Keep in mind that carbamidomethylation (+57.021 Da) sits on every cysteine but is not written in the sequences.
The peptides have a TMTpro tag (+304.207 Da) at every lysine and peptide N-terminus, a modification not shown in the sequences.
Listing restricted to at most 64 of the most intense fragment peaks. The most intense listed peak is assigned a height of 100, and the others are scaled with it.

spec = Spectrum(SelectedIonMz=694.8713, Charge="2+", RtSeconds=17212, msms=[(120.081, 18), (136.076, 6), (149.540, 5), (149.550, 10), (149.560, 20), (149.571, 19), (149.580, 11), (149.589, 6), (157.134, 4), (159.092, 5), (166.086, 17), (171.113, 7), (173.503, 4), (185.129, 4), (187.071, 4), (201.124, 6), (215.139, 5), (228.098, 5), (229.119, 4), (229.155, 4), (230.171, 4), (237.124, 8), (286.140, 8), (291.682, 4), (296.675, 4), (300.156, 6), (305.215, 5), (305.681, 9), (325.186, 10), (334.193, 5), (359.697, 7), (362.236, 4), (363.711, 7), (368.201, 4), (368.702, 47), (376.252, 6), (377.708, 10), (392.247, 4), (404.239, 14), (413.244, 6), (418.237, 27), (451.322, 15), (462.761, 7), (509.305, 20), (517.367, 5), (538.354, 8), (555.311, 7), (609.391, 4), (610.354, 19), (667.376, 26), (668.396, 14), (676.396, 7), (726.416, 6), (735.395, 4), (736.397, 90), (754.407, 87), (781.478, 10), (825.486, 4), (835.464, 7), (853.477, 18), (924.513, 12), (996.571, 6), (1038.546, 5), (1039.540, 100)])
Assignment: GFTGSVADLAF
Certainty: firm, 99%
Modifications: only the fixed ones
Calculated mass: 1387.7308 Da
Mass error: -2.0 ppm
Intensity explained: 57%
Organism: Mus musculus
Measured neutral mass: 1387.728 Da
Peptide ends: one end was not made by the enzyme
Residues whose order the peaks leave open: none
Ions assigned:
120.081,immonium F
157.134,internal LA-CO
166.086,y1+
171.113,internal VA
185.129,internal LA
187.071,internal AD
201.124,internal DL-CO
229.119,internal DL
237.124,y2+
286.140,internal VAD
300.156,internal ADL
305.215,whole tag
362.236,b1+
509.305,b2+
610.354,b3+
667.376,b4+
726.416,a5+
736.397,b5-H2O+
754.407,b5+
825.486,a6+
835.464,b6-H2O+
853.477,b6+
924.513,b7+
1039.540,b8+

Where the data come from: The sample originates from Mus musculus. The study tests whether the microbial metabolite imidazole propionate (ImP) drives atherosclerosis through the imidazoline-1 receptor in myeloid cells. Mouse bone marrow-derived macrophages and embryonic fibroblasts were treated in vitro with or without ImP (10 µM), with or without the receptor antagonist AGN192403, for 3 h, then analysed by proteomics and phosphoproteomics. Protease for the digest: trypsin. The fragmentation method was HCD, and the measurements were made on Orbitrap Fusion.